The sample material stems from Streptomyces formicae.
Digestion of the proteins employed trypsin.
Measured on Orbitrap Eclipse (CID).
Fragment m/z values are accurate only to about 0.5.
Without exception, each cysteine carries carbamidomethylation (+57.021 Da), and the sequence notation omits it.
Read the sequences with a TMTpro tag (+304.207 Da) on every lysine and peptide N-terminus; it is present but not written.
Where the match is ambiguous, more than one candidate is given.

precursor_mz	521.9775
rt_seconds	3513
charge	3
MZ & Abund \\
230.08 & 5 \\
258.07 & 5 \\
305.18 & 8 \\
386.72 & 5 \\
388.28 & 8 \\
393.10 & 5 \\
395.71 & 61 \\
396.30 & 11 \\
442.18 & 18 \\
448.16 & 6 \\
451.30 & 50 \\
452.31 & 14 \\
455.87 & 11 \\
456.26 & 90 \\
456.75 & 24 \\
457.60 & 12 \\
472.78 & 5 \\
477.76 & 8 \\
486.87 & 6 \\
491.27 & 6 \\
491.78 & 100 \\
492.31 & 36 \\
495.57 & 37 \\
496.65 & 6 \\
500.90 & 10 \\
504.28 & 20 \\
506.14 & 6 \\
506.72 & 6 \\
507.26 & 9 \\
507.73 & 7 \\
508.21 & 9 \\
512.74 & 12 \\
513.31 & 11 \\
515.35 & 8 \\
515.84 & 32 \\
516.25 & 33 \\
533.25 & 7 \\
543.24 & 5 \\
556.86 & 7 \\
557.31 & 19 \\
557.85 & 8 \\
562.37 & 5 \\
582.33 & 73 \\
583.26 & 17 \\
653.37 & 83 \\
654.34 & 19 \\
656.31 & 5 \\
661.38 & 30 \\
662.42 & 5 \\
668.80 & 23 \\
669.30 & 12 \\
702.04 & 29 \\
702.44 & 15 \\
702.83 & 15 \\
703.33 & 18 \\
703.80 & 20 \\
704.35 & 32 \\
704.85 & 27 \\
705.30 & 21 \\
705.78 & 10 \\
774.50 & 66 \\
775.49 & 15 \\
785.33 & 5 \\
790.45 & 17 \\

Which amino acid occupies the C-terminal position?
Lysine (K)

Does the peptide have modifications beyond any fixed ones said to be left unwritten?
No, there is none to report.

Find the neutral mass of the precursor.
1562.911 Da, which is the difference m/z − 1.00728 multiplied by 3.

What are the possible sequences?
EQVLHAMK
P(correct): 99%

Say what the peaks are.
491.78 -> b6^2, 456.26 -> b5^2, 653.37 -> y3, 582.33 -> y2, 774.50 -> b4, 395.71 -> y4^2, 451.30 -> y1, 516.25 -> prec-H2O^3, 661.38 -> b3, 654.34 -> y3+i, 583.26 -> y2+i, 790.45 -> y4, 775.49 -> b4+i, 562.37 -> b2, 662.42 -> b3+i

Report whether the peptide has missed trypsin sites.
Missed cleavages: none.